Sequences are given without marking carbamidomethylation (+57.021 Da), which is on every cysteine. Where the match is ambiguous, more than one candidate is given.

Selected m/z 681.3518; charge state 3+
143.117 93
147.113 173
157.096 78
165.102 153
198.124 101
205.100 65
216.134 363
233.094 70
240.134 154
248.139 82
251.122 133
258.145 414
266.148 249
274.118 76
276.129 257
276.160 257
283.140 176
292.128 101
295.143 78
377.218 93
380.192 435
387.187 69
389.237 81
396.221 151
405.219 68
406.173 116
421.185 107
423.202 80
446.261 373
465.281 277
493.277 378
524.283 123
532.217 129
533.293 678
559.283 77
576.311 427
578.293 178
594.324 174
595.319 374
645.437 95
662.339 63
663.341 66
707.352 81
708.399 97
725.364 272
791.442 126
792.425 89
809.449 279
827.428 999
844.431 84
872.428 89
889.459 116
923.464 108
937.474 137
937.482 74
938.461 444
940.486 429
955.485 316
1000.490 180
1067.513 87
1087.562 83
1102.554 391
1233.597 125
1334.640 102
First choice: SKPPANITMFQFFSGIEK (confidence 99%)
Mass error: -0.3 ppm
Explained intensity: 70%
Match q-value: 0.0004
Protein: Protein FAM98A (Fam98a, Q5FWT1)
Position in protein: 156-173
Taxon: Rattus norvegicus
Neutral mass: 2041.034 Da
Order not fixed by the main ion series: S1-K2, P4-N6, I16-E17
Explained peaks: 827.428 = y7 | 533.293 = y5 | 938.461 = y8-NH3 | 380.192 = int PPAN | 940.486 = b9 | 258.145 = y2-H2O | 1102.554 = y9 | 493.277 = int PPANI | 595.319 = b6 | 446.261 = y4 | 216.134 = b2 | 955.485 = y8 | 809.449 = b8 | 266.148 = int PPA | 578.293 = b6-NH3 | 283.140 = int PAN | 594.324 = int PPANIT | 147.113 = y1 | 396.221 = b8-H2O²⁺ | 791.442 = b8-H2O | 1233.597 = y10 | 923.464 = b9-NH3 | 1334.640 = y11 | 198.124 = b2-H2O | 292.128 = int FSG | 708.399 = b7 | 792.425 = b8-NH3 | 1087.562 = b10 | 389.237 = y3 | 423.202 = int FQF | 157.096 = b3²⁺ | 295.143 = int FF | 274.118 = int FSG-H2O | 937.482 = y8-H2O | 233.094 = int TM | 387.187 = int SGIE | 663.341 = y6-NH3 | 205.100 = int TM-CO

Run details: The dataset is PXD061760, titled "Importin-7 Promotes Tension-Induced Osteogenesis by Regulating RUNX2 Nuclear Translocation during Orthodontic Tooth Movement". Derived from Rattus norvegicus. Recorded for this sample: material: bone marrow mesenchymal stem cells (lysate); pull-down: anti-IPO7 antibody; extract: immunoprecipitate. Digest: trypsin. Mass spectrometer used: Q Exactive. Processing: isotope clusters collapsed and converted to charge 1; other peaks left as measured.